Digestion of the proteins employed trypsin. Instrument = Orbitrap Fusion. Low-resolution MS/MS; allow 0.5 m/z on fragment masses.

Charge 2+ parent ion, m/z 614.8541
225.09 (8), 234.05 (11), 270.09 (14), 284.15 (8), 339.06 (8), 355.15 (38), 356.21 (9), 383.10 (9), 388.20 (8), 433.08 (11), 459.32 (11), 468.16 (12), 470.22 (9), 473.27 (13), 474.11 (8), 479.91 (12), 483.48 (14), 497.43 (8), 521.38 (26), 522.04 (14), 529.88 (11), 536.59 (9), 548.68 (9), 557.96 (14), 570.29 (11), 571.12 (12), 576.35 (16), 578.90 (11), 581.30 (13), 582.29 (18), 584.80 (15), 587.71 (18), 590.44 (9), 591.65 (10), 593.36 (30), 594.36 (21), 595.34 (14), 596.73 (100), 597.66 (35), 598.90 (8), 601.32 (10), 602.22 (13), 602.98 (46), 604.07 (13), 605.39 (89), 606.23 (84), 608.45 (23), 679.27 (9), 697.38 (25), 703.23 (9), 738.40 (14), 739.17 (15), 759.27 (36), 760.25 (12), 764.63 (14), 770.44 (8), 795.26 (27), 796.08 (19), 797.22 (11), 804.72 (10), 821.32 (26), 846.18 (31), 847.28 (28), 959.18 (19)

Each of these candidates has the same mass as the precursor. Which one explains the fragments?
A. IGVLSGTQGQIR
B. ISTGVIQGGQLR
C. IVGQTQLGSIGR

The answer is A, IGVLSGTQGQIR. Matched b and y fragment ions: 11 for A, 4 for B and 6 for C.

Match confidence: 99%
Annotated peaks: 473.27 (y4), 601.32 (y5), 759.27 (y7), 846.18 (y8), 959.18 (y9), 383.10 (b4), 470.22 (b5), 739.17 (b8-NH3), 795.26 (b9-H2O), 355.15 (a4), 270.09 (b3 or y2-H2O), 605.39 (precursor-H2O++), 760.25 (y7 isotope)